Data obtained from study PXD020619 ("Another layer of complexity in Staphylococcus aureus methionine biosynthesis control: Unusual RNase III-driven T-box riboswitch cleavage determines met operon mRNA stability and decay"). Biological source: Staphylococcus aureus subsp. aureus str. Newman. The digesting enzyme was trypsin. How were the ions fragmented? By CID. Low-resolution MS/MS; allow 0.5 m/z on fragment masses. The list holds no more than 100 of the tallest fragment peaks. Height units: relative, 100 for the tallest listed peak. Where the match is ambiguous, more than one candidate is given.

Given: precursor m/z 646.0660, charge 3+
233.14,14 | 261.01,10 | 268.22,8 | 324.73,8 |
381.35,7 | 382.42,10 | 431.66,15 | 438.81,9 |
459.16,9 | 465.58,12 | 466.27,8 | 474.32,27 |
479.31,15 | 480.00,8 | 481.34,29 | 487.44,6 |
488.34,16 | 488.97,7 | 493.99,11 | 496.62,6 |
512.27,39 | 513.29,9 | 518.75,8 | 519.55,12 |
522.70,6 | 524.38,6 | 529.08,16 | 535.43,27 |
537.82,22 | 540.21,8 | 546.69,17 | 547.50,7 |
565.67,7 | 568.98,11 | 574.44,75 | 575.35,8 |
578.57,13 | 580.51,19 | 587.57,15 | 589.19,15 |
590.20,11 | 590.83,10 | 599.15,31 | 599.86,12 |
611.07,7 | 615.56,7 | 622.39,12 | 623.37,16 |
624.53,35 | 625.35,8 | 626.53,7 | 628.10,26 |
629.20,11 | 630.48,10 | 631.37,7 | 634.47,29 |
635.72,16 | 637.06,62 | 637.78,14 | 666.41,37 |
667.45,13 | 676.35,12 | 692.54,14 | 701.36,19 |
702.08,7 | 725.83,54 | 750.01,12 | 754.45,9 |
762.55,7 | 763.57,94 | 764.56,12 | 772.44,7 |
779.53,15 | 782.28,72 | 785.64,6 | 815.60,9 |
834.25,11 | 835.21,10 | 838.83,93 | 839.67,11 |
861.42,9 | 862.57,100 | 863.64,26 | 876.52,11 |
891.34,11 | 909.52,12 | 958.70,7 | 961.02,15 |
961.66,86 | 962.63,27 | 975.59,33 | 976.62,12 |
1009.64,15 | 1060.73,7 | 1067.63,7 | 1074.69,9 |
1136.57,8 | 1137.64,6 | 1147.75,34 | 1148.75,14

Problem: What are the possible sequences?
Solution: DK(+8)LAVIGNGVVVDPVALLK(+8)
Probability: 0.99

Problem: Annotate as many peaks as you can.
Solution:
268.22  y2
381.35  y3
382.42  y7++
438.81  b9++
481.34  y9++
488.34  b10++
535.43  b5
537.82  b11++
578.57  b12-H2O++
587.57  b12++
630.48  b6-H2O or y6-H2O
763.57  y7
764.56  y7 isotope
862.57  y8
863.64  y8 isotope
876.52  b9
961.66  y9
962.63  y9 isotope
975.59  b10
976.62  b10 isotope
1060.73  y10
1074.69  b11

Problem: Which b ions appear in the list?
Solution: b5, b9, b10, b11 and b12.

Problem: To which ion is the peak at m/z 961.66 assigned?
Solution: Identity of m/z 961.66: y9 - the last 9 residues (VVDPVALLK), charge 1+.

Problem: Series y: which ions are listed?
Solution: y2, y3, y7, y8, y9 and y10.